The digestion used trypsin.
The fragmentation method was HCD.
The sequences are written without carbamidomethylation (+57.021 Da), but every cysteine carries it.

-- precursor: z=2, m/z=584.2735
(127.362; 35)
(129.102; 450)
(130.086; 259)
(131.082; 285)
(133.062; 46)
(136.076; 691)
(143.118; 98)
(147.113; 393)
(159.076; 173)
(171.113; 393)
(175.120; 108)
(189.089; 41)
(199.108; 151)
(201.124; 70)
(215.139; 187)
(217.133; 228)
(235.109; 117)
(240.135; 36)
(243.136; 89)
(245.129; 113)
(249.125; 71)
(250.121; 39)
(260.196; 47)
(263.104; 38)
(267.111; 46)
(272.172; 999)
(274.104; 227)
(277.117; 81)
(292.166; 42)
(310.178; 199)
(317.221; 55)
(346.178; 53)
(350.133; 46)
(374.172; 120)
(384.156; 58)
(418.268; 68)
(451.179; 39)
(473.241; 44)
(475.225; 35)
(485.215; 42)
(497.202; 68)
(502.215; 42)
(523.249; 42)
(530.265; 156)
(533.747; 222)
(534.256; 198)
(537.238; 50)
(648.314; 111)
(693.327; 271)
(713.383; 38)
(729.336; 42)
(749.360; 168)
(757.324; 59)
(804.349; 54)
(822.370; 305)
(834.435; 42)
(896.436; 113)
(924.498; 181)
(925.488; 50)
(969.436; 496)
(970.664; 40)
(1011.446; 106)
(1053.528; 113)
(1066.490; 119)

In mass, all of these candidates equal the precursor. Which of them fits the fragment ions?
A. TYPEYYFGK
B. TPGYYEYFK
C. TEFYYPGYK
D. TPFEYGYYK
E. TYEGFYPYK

The answer is TPFEYGYYK, option D. The number of matched b and y ions is 3 for A, 7 for B, 4 for C, 13 for D and 5 for E.

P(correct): 0.99
What each peak is: y(1) 147.113; y(2) 310.178; y(3) 473.241; y(4) 530.265; y(5) 693.327; y(6) 822.370; y(7) 969.436; y(7)(2+) 485.215; y(8) 1066.490; y(8)(2+) 533.747; b(2) 199.108; b(3) 346.178; b(4) 475.225; y(1)-H2O 129.102; y(1)-NH3 130.086; y(2)-H2O 292.166; y(6)-H2O 804.349; a(2) 171.113; internal PF-CO 217.133; internal PF 245.129; internal FE-CO 249.125; internal FE 277.117; internal EYG 350.133; internal PFE 374.172; internal YGY 384.156; internal FEYG 497.202; internal PFEY 537.238; internal PFEYGY 757.324; immonium Y 136.076